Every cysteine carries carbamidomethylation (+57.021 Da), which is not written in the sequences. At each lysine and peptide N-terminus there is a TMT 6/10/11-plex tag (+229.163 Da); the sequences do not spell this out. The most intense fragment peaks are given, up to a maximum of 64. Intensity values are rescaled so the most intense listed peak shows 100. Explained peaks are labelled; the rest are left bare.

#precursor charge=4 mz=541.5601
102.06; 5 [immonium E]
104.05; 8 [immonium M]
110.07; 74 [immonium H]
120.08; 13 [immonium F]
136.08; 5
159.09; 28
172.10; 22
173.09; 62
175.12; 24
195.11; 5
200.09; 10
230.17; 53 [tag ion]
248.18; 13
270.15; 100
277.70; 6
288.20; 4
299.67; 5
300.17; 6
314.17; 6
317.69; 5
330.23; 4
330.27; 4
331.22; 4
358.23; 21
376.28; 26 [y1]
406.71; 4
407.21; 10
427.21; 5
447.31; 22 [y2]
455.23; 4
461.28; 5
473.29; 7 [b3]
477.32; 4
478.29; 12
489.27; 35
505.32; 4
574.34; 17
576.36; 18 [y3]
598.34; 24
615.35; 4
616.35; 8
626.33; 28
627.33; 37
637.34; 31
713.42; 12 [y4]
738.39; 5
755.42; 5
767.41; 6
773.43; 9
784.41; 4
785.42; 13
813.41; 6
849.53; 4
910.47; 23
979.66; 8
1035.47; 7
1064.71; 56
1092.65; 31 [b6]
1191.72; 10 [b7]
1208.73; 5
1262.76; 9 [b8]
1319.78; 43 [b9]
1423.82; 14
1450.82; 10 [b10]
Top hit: GVSFKDVAGMHEAK
ID confidence: 0.99
Also possible: -
Chemical formula: C88[13C]12H162N21[15N]3O26S
Intensity explained: 32%
Bonds covered: 9 of 13
Organism: Homo sapiens
Observed mass: 2162.211 Da
Order taken from the database: G1-S3, F4-D6

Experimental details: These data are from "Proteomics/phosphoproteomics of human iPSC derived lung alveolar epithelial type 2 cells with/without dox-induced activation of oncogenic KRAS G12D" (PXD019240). The sample under study is from Homo sapiens. Experimental condition: strain: iPSC line with NKX2-1 GFP and SFTPC tdTomato reporters; material: iPSC-derived alveolar epithelial type 2 cells; genotype: doxycycline-inducible KRAS G12D in AAVS1; extract: whole proteome; tmt mix: doxycycline vs vehicle. The peptides result from digestion with trypsin. Acquisition instrument: Q Exactive HF-X. These are deconvoluted peaks, so an ion of higher charge, the precursor included, can appear at its 1+ m/z.